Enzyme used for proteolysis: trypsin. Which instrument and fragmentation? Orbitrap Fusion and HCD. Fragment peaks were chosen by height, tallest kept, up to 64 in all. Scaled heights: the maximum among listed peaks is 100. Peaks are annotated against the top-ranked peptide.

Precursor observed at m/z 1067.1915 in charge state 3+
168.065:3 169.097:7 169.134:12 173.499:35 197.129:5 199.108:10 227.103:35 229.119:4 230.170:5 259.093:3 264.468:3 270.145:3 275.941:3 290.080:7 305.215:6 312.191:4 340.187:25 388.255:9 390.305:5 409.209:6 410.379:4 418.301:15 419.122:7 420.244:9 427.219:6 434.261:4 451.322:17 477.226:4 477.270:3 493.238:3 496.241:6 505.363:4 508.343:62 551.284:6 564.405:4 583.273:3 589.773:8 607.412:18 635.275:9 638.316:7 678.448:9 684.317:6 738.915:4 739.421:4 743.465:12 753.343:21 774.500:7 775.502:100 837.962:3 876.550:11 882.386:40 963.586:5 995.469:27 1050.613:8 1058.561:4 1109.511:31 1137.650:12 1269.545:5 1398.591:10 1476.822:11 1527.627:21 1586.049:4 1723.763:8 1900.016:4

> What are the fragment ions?
169.10: internal-PA, 169.13: internal-PV-CO, 197.13: internal-PV, 199.11: internal-TP, 227.10: internal-EP, 259.09: internal-EE, 270.15: internal-TPA, 290.08: internal-C(cam)E, 305.22: whole tag, 340.19: internal-PEL, 388.26: y5++, 419.12: internal-C(cam)EE, 420.24: b1, 427.22: internal-PELS, 451.32: y1, 508.34: y2, 551.28: b2, 607.41: y3, 638.32: b3, 678.45: y4, 738.92: y12++, 739.42: y12++ isotope, 753.34: b4, 775.50: y5, 876.55: y6, 882.39: b5, 963.59: y7, 995.47: b6, 1050.61: y8, 1109.51: b7, 1137.65: y9, 1269.55: b8, 1398.59: b9, 1476.82: y12, 1527.63: b10, 1723.76: b12

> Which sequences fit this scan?
- (tmtpro)-DMSDELNC(cam)EEPVPELSSSTPAVGK(tmtpro) (99%)